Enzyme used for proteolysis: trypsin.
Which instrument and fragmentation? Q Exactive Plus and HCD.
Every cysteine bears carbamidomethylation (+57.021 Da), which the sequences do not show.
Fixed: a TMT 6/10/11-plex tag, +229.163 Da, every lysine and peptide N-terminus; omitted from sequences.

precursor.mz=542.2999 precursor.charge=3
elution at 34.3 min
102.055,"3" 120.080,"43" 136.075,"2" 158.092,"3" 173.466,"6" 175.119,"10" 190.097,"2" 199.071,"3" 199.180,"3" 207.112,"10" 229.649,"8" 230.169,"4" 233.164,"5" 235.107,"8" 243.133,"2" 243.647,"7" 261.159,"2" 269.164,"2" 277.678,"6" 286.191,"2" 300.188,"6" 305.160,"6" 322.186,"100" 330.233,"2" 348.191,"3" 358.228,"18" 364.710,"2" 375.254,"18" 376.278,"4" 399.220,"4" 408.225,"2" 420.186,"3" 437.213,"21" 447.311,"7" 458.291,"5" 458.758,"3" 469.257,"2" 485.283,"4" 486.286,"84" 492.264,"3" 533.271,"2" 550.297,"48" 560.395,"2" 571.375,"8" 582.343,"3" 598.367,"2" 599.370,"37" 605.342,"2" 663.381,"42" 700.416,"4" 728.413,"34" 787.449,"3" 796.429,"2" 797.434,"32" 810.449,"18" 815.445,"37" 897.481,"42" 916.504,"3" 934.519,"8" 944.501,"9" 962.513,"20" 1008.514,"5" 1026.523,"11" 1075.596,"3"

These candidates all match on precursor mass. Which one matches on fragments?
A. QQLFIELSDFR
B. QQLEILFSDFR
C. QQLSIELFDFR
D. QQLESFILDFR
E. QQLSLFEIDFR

Answer: D
Matched b and y ions: 7 for A, 9 for B, 7 for C, 15 for D and 9 for E.

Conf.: high, 99%
Labelled peaks: 102.06 (Imm-E); 120.08 (Imm-F); 158.09 (y1-NH3+); 175.12 (y1+); 207.11 (int. SF-CO); 230.17 (tag ion); 233.16 (int. FI-CO); 235.11 (int. SF); 243.13 (int. LE); 261.16 (int. FI); 305.16 (y2-NH3+); 322.19 (y2+); 330.23 (a1+); 348.19 (int. SFI); 358.23 (b1+); 420.19 (y3-NH3+); 437.21 (y3+); 458.29 (a2+); 469.26 (b2-NH3+); 486.29 (b2+); 533.27 (y4-NH3+); 550.30 (y4+); 571.38 (a3+); 582.34 (b3-NH3+); 599.37 (b3+); 663.38 (y5+); 700.42 (a4+); 728.41 (b4+); 787.45 (a5+); 797.43 (b5-H2O+); 810.45 (y6+); 815.45 (b5+); 897.48 (y7+); 934.52 (a6+); 944.50 (b6-H2O+); 962.51 (b6+); 1008.51 (y8-H2O+); 1026.52 (y8+); 1075.60 (b7+)